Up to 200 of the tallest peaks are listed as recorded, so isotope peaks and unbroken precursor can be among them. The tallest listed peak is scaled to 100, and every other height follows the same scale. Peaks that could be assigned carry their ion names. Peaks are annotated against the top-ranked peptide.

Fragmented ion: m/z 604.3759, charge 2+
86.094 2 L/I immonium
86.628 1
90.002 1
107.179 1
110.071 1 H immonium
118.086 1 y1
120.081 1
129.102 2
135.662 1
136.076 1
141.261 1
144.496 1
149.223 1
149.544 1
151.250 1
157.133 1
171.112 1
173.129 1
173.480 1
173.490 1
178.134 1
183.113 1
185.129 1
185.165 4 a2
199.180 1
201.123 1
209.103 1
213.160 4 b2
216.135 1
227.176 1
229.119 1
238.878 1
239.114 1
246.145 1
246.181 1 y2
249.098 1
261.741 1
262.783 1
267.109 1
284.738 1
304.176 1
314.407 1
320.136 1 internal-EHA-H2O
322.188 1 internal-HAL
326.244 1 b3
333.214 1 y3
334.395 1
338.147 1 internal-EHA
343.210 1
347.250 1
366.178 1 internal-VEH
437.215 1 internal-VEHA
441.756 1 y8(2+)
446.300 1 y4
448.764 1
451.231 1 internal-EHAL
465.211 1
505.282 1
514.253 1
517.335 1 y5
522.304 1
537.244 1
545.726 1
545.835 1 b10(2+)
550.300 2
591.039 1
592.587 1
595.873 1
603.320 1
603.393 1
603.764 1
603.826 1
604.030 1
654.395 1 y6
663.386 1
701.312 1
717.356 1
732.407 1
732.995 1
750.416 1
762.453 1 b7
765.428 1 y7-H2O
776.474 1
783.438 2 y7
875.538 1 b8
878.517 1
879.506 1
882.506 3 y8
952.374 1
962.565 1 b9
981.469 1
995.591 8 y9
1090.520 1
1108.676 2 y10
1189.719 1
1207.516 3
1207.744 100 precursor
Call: VLLVEHALSKV (confident)
Modified residues: none; Formula: C56H98N14O15; Precursor mass error: +3.0 ppm; Matched intensity: 81%; Cleavages seen: 10 of 10; From protein: Staphylococcal nuclease domain-containing protein 1 (SND1, Q7KZF4); Observed mass: 1206.737 Da; Stretches of unproven order: none

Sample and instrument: This sample is of Homo sapiens origin. Experimental condition: run type: fraction series; strain: SK-N-MC expressing HLA-A*02:01; material: cells; health: Ewing sarcoma; treatment: untreated; extract: HLA class I peptides (bb7.2 immunoprecipitation); fraction: 6. The samples were not digested with a protease. The mass spectrometer was Orbitrap Fusion.